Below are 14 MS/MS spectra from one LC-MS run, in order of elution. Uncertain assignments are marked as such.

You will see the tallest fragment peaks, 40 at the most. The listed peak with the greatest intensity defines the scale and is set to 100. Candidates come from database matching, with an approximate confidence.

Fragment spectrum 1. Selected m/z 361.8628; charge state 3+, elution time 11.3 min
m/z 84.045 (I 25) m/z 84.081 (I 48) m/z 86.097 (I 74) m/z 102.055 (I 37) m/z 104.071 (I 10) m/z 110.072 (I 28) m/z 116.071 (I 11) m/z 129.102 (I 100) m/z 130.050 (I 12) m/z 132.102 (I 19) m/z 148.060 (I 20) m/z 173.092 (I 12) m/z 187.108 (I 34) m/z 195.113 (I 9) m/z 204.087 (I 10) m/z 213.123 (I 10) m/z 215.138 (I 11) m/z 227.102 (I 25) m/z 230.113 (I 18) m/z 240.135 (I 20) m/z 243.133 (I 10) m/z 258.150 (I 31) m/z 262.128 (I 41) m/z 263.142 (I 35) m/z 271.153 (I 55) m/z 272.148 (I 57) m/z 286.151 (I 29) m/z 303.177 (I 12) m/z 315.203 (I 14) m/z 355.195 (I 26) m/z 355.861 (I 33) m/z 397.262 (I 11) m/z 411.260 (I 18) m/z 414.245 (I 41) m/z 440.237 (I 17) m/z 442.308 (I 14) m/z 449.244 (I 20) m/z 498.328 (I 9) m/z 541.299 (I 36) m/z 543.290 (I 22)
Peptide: REKEPEKPA - 0.99
Monoisotopic mass: 1082.5720 Da
Bonds covered: 5 of 8
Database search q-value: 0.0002
Interpreted peaks:
  272.15 b4^2+
  271.15 y5^2+
  84.08 Imm-K-17
  414.25 b3
  102.06 Imm-E
  541.30 y5
  263.14 b4-18^2+
  187.11 y2
  355.86 p-18^3+
  286.15 b2
  355.20 KEP internal
  84.05 Imm-E-18
  543.29 b4
  449.24 b7^2+
  440.24 b7-18^2+
  315.20 y3

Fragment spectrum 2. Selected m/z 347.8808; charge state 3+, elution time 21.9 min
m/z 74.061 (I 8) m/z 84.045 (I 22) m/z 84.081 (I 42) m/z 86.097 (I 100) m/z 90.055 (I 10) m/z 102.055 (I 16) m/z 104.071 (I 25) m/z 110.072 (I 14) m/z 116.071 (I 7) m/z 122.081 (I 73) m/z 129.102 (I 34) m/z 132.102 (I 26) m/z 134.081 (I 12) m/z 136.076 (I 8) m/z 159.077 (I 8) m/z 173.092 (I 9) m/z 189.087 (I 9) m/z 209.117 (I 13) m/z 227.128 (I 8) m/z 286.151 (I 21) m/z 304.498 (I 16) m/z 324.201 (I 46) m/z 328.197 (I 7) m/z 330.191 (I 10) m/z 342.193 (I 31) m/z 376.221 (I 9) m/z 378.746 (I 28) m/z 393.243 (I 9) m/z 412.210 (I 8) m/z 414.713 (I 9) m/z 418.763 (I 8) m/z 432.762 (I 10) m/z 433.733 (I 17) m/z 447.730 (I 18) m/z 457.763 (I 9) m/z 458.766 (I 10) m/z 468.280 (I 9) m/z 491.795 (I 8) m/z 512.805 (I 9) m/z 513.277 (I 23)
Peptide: REVRARLAA - 0.75
Interpreted peaks:
  86.10 Imm-L/I
  378.75 y7^2+
  84.05 Imm-E-18
  286.15 b2
  102.06 Imm-E
  90.06 y1
  432.76 b7-17^2+
  468.28 b8-17^2+
  376.22 b6-17^2+

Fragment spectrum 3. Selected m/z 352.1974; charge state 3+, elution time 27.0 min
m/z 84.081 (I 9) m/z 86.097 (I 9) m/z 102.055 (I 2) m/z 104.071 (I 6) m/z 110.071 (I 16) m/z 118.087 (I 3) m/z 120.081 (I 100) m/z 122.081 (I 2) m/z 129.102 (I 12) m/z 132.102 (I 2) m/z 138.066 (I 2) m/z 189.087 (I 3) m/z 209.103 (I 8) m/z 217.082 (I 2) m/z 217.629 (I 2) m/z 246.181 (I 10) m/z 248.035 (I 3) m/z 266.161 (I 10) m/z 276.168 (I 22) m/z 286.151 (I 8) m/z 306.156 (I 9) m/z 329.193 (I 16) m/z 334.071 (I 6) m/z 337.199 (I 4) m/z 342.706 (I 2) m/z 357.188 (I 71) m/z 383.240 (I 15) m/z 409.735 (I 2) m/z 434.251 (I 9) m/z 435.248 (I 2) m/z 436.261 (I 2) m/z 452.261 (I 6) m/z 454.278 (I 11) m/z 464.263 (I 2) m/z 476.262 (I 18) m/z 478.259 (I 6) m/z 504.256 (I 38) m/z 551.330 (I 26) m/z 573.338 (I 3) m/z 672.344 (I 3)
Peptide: REAFPAHKV - 0.99
Monoisotopic mass: 1053.5720 Da
Bonds covered: 7 of 8
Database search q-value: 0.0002
Interpreted peaks:
  120.08 Imm-F
  357.19 b3
  504.26 b4
  551.33 y5
  276.17 y5^2+
  476.26 a4
  329.19 a3
  110.07 Imm-H
  383.24 y3
  454.28 y4
  266.16 HK internal
  246.18 y2
  306.16 PAH internal
  84.08 Imm-K-17
  434.25 PAHK internal
  286.15 b2
  209.10 AH internal
  337.20 AHK internal
  118.09 y1
  672.34 b6
  102.06 Imm-E

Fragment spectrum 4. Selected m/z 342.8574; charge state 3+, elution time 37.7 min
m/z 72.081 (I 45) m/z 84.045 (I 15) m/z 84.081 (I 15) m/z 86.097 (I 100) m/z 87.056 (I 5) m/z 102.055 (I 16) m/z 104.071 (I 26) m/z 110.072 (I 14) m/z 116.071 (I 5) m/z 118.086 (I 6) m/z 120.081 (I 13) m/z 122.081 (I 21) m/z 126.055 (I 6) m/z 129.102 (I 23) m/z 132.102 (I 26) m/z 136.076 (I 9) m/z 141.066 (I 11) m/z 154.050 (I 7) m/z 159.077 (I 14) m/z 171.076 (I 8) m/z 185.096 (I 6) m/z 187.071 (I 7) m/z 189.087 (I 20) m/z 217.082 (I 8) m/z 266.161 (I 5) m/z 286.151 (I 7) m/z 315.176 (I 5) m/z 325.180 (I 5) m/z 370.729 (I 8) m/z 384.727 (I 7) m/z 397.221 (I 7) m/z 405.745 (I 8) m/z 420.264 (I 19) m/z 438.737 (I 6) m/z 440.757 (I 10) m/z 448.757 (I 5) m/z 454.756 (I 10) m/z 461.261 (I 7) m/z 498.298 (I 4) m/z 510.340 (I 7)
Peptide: SENSVHKLL - 0.90
Monoisotopic mass: 1025.5506 Da
Bonds covered: 3 of 8
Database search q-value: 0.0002
Interpreted peaks:
  86.10 Imm-L/I
  72.08 Imm-V
  132.10 y1
  189.09 a2
  102.06 Imm-E
  84.05 Imm-E-18
  84.08 Imm-K-17
  110.07 Imm-H
  217.08 b2
  405.75 y7^2+
  510.34 y4
  461.26 y8-18^2+
  266.16 HK internal
  87.06 Imm-N

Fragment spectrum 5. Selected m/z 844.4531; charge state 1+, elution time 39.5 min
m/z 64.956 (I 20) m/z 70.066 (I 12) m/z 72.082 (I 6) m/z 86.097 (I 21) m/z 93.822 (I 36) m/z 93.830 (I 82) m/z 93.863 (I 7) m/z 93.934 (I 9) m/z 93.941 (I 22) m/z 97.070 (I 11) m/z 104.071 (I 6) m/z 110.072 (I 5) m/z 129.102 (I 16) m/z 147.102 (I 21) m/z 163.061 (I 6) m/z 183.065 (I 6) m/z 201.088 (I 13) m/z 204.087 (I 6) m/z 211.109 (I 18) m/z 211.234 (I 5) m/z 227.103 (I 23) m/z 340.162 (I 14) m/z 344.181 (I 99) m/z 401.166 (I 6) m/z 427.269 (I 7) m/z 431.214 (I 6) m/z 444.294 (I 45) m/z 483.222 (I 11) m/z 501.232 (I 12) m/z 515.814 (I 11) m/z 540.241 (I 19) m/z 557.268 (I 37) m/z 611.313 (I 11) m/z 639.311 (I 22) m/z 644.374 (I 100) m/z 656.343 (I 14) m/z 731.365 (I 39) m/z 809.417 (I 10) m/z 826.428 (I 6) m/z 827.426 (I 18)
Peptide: AEAERVGL - 0.98
Monoisotopic mass: 843.4450 Da
Bonds covered: 4 of 7
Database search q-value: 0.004
Interpreted peaks:
  644.37 y6
  444.29 y4
  557.27 b5
  639.31 b6-17
  86.10 Imm-L/I
  540.24 b5-17
  827.43 p-17
  656.34 b6
  201.09 b2
  427.27 y4-17
  72.08 Imm-V
  401.17 b4

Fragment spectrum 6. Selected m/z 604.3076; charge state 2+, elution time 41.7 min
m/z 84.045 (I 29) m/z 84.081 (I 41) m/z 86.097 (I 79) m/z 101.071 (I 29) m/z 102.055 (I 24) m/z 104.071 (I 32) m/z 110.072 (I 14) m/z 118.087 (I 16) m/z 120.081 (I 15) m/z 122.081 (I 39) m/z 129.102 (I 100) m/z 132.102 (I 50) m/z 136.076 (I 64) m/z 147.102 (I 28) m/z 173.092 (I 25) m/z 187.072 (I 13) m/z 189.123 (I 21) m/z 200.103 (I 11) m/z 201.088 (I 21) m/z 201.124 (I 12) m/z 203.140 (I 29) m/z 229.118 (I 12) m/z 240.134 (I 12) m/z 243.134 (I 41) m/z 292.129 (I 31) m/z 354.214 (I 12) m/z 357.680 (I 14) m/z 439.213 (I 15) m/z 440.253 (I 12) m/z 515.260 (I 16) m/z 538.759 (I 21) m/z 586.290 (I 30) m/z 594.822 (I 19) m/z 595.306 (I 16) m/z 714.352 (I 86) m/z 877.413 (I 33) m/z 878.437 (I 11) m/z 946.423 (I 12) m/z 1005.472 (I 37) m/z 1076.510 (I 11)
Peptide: RETQAQYQAL - 0.99
Monoisotopic mass: 1206.5993 Da
Bonds covered: 6 of 9
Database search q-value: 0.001
Interpreted peaks:
  714.35 b6
  86.10 Imm-L/I
  136.08 Imm-Y
  132.10 y1
  1005.47 b8
  877.41 b7
  292.13 QY internal
  586.29 b5
  101.07 Imm-Q
  84.05 Imm-E-18
  203.14 y2
  102.06 Imm-E
  538.76 b9^2+
  595.31 p-18^2+
  515.26 b4
  439.21 b7^2+
  357.68 b6^2+
  1076.51 b9
  200.10 QA internal

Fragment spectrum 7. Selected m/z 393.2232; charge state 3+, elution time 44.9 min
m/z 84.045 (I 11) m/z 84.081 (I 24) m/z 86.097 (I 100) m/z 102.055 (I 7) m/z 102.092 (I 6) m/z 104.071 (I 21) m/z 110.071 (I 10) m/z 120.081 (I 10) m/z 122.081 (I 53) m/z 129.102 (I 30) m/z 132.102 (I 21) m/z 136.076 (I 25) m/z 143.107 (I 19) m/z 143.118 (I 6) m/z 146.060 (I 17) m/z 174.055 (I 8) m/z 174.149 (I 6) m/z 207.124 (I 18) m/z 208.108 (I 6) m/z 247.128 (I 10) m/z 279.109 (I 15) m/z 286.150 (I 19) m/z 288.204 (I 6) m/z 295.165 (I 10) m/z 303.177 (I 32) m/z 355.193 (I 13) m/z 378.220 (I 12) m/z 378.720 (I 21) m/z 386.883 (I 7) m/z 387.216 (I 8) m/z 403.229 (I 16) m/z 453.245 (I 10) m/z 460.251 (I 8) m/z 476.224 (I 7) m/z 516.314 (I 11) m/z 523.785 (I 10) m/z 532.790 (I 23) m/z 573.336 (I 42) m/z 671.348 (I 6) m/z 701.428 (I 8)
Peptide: LEREAGKVYL - 0.90
Monoisotopic mass: 1176.6503 Da
Bonds covered: 3 of 9
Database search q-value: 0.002
Interpreted peaks:
  86.10 Imm-L/I
  136.08 Imm-Y
  84.08 Imm-K-17
  532.79 y9^2+
  132.10 y1
  84.05 Imm-E-18
  295.17 y2
  523.79 b9^2+
  387.22 p-18^3+
  102.06 Imm-E

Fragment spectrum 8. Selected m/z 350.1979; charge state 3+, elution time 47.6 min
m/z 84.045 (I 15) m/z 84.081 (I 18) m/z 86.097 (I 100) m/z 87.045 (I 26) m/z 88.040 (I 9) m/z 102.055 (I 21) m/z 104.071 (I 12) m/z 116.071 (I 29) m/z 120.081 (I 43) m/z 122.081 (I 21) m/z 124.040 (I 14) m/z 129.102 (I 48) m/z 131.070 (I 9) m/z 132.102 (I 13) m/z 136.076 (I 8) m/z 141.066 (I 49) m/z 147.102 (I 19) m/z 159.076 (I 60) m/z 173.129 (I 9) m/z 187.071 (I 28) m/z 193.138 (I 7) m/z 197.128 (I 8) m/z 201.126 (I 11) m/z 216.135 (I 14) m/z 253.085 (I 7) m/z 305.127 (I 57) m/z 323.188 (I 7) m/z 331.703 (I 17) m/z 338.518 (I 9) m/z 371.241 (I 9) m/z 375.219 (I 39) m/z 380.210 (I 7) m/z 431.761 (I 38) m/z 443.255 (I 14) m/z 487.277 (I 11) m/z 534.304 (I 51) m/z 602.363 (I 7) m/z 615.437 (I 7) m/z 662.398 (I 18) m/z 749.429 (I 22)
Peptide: GELSKYRVP - 0.99
Monoisotopic mass: 1047.5713 Da
Bonds covered: 6 of 8
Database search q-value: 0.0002
Interpreted peaks:
  86.10 Imm-L/I
  159.08 a2
  534.30 y4
  375.22 y6^2+
  431.76 y7^2+
  116.07 y1
  187.07 b2
  749.43 y6
  102.06 Imm-E
  84.08 Imm-K-17
  662.40 y5
  331.70 y5^2+
  84.05 Imm-E-18
  216.14 SK internal
  487.28 y8-18^2+
  371.24 y3
  197.13 y2-18
  136.08 Imm-Y
  323.19 y5-17^2+

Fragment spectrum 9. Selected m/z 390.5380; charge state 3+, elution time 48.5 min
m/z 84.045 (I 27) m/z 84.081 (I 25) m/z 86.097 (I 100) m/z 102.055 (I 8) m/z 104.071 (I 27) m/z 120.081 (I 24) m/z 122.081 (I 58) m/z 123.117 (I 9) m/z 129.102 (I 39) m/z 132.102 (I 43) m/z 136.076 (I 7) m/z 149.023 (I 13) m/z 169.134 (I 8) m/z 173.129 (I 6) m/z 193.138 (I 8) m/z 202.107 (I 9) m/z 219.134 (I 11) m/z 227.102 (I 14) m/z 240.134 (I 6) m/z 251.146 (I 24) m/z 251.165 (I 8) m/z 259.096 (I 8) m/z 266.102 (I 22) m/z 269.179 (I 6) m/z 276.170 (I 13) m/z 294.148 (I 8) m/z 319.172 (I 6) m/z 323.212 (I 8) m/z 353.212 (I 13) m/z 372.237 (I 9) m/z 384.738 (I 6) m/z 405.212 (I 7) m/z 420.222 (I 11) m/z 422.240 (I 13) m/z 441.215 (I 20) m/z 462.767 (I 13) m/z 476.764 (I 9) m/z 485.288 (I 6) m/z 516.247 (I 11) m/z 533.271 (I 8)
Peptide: KEFQPVFKM[+15.9949] - 0.90
Monoisotopic mass: 1168.5951 Da
Bonds covered: 4 of 8
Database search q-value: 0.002
Interpreted peaks:
  84.05 Imm-E-18
  84.08 Imm-K-17
  120.08 Imm-F
  441.22 y3
  516.25 b4-17
  533.27 b4
  294.15 y2
  102.06 Imm-E
  405.21 b3
  240.13 b2-18
  319.17 y5^2+

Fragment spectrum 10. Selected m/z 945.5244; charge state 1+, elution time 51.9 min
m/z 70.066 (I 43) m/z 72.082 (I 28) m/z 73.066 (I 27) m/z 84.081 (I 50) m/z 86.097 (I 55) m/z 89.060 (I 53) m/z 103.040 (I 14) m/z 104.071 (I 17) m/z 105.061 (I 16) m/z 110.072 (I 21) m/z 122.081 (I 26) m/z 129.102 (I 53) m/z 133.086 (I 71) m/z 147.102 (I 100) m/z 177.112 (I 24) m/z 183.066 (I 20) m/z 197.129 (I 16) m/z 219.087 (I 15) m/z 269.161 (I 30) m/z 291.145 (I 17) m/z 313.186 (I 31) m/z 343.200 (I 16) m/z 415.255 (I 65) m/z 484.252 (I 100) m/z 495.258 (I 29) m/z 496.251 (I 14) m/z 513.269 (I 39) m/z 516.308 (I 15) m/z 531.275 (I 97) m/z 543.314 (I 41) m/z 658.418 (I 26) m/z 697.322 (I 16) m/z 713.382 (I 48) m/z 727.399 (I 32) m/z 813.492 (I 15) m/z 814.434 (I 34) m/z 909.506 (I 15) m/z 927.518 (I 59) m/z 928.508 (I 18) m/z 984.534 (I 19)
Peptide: KDVSTPVSL - 0.99
Monoisotopic mass: 944.5179 Da
Bonds covered: 5 of 8
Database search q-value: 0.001
Interpreted peaks:
  531.28 b5
  415.26 y4
  927.52 p-18
  86.10 Imm-L/I
  84.08 Imm-K-17
  70.07 Imm-P
  513.27 b5-18
  814.43 b8
  727.40 b7
  72.08 Imm-V
  928.51 p-17
  343.20 b3
  516.31 y5

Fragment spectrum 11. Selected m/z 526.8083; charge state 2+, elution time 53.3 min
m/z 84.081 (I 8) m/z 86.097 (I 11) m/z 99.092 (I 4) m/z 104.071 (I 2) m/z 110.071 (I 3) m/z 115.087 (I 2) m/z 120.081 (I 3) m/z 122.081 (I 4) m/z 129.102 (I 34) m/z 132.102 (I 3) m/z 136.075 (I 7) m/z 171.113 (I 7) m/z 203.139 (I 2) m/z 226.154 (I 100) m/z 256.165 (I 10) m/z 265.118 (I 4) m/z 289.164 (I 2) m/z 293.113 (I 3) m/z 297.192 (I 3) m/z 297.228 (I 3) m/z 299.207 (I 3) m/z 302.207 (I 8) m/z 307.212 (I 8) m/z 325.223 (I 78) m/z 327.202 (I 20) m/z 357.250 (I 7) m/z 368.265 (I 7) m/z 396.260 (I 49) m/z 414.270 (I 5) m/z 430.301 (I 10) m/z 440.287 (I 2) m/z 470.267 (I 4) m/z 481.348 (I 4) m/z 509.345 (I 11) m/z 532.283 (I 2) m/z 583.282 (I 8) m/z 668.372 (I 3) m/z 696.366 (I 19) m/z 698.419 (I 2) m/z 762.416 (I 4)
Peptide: REPAELPKL - 0.85
Monoisotopic mass: 1051.6026 Da
Bonds covered: 3 of 8
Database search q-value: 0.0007
Interpreted peaks:
  327.20 y6-17^2+
  696.37 b6
  86.10 Imm-L/I
  583.28 b5
  84.08 Imm-K-17
  357.25 y3
  668.37 a6
  132.10 y1

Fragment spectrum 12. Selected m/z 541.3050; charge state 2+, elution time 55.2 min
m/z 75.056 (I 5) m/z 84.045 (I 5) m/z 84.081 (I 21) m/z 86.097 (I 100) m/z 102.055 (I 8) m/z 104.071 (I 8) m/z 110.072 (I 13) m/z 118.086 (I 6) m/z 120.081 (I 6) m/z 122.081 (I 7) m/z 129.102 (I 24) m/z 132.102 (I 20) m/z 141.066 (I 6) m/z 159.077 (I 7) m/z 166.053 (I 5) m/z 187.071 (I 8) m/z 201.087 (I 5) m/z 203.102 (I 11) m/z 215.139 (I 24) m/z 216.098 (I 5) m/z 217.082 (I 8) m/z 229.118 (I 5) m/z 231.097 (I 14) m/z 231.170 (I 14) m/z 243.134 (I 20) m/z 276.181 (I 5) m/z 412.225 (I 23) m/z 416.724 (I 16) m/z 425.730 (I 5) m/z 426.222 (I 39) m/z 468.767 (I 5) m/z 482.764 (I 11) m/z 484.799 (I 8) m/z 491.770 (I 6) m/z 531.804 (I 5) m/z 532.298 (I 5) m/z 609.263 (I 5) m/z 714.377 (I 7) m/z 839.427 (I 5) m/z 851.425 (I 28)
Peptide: TELDRVHIV - 0.99
Monoisotopic mass: 1080.5928 Da
Bonds covered: 4 of 8
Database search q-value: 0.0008
Interpreted peaks:
  86.10 Imm-L/I
  426.22 b7^2+
  215.14 EL-28 internal
  243.13 EL internal
  231.17 y2
  231.10 b2
  110.07 Imm-H
  482.76 b8^2+
  203.10 a2
  102.06 Imm-E
  714.38 b6
  118.09 y1
  84.05 Imm-E-18
  532.30 p-18^2+
  229.12 LD internal

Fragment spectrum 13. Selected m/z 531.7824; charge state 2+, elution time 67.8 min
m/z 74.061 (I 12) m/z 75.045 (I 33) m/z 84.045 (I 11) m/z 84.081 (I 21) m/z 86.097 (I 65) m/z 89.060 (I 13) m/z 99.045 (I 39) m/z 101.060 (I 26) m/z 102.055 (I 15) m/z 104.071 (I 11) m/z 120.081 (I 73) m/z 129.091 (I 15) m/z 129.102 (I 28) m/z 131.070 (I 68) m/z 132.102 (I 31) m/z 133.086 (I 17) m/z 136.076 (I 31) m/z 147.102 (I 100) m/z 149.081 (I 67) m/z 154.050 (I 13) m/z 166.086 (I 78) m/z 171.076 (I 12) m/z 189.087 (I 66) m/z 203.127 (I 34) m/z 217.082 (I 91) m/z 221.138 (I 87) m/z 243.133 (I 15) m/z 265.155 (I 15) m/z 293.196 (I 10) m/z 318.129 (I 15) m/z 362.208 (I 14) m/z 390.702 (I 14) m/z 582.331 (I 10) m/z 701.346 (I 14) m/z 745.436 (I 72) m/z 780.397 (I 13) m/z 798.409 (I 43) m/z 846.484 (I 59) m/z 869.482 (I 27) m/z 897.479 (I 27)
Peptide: SETPRINVF - 0.98
Monoisotopic mass: 1061.5506 Da
Bonds covered: 4 of 8
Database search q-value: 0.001
Interpreted peaks:
  217.08 b2
  166.09 y1
  120.08 Imm-F
  745.44 y6
  189.09 a2
  86.10 Imm-L/I
  846.48 y7
  798.41 b7
  897.48 b8
  869.48 a8
  265.16 y2
  318.13 b3
  102.06 Imm-E
  390.70 b7-18^2+
  780.40 b7-18
  74.06 Imm-T
  84.05 Imm-E-18

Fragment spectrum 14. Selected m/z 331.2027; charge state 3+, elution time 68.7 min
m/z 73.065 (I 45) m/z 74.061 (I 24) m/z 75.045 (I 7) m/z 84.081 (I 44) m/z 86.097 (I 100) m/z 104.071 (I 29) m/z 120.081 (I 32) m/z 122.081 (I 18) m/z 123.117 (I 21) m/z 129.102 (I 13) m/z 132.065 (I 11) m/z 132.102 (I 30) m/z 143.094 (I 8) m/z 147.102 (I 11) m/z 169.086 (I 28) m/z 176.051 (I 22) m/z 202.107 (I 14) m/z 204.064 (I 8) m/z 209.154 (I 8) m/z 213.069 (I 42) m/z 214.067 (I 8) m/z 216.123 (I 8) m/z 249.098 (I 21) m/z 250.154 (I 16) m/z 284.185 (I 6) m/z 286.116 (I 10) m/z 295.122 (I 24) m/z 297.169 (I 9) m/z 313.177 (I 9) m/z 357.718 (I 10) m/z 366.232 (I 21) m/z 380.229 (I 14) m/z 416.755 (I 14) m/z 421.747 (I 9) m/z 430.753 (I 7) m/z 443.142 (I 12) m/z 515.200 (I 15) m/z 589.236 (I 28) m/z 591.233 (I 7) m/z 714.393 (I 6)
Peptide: KDVRIFTL - 0.90
Monoisotopic mass: 990.5862 Da
Bonds covered: 3 of 7
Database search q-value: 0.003
Interpreted peaks:
  86.10 Imm-L/I
  84.08 Imm-K-17
  120.08 Imm-F
  132.10 y1
  74.06 Imm-T
  366.23 y6-17^2+
  250.15 b4^2+
  380.23 b6^2+
  421.75 b7-18^2+
  430.75 b7^2+

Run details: The sample derives from Homo sapiens. Sample details: strain: HMy2.C1R transfected with HLA-B*40:02; material: B lymphoblastoid cells; extract: HLA class I-bound peptides (W6/32 immunoaffinity, acid elution). No protease digestion was performed before the peptides were measured. Data were collected with HCD fragmentation on Q Exactive.